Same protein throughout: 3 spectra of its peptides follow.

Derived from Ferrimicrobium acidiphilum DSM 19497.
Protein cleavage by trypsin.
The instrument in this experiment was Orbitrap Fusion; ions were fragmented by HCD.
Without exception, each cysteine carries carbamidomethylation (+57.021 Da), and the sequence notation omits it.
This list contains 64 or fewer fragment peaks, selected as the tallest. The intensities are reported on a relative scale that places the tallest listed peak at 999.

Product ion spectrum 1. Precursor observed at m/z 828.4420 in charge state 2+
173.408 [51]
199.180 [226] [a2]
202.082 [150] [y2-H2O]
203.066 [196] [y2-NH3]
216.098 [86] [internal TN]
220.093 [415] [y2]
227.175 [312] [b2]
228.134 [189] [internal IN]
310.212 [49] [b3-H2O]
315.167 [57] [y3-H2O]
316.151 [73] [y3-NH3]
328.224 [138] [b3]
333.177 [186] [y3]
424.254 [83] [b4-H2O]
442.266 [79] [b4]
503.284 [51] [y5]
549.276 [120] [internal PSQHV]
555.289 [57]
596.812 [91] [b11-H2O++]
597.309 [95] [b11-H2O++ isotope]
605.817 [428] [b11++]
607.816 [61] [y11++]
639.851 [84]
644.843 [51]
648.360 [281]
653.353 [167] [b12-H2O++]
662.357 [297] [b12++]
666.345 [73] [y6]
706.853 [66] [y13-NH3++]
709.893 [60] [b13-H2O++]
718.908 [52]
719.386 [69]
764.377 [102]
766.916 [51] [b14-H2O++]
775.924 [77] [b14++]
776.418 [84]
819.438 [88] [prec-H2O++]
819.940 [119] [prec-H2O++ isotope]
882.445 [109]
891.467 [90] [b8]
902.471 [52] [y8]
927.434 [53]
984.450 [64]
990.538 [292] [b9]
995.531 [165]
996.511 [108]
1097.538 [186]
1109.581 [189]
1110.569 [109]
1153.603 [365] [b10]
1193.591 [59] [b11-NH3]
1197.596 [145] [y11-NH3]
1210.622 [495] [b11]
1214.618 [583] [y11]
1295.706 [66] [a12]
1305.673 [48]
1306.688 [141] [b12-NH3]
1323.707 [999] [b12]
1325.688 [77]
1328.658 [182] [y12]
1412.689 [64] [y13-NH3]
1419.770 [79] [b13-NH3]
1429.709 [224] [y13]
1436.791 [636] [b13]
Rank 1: ILTNPSQHVYGLINS (confidence 0.99)

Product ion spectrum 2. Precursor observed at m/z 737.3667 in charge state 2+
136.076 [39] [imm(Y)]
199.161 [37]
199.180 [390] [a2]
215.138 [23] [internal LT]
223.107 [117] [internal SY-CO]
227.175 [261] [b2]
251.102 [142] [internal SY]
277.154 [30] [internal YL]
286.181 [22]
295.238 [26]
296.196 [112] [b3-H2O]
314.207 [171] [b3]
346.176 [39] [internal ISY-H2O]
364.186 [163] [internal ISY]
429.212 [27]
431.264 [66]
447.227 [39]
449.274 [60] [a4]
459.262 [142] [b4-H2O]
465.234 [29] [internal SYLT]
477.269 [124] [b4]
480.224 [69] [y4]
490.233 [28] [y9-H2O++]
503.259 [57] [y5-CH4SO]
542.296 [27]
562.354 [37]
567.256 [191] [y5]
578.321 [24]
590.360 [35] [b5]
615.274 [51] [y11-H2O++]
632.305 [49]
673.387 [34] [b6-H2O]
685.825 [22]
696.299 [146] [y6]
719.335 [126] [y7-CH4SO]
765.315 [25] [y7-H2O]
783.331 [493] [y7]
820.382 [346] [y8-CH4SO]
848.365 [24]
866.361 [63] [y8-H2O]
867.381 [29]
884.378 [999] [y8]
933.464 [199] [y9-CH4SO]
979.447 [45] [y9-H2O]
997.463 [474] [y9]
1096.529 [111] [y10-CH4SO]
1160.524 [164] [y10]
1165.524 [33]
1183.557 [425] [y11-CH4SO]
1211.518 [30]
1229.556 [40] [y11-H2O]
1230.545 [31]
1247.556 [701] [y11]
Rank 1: LISYLTSQ(deam)SGM(ox)TR (confidence 0.99)

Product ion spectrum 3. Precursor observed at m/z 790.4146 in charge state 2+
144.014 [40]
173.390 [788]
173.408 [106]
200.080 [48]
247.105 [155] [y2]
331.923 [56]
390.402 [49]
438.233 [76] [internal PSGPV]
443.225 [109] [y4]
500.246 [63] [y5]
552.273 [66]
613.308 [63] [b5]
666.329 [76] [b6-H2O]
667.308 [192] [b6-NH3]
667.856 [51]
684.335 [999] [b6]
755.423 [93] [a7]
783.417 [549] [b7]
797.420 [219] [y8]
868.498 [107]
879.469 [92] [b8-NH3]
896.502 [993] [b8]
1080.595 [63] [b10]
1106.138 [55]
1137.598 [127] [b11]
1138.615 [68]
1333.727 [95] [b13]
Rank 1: IHFNTAVLPSGPVNN (confidence 0.99)

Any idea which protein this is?
Multiple sugar-binding protein (msmE, A0A0D8FU92).

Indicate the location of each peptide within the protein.
ILTNPSQHVYGLINS (151-165), IHFNTAVLPSGPVNN (253-267), LISYLTSQSGMTR (291-303).

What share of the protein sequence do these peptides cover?
Sequence coverage: 43/389 residues, 11%.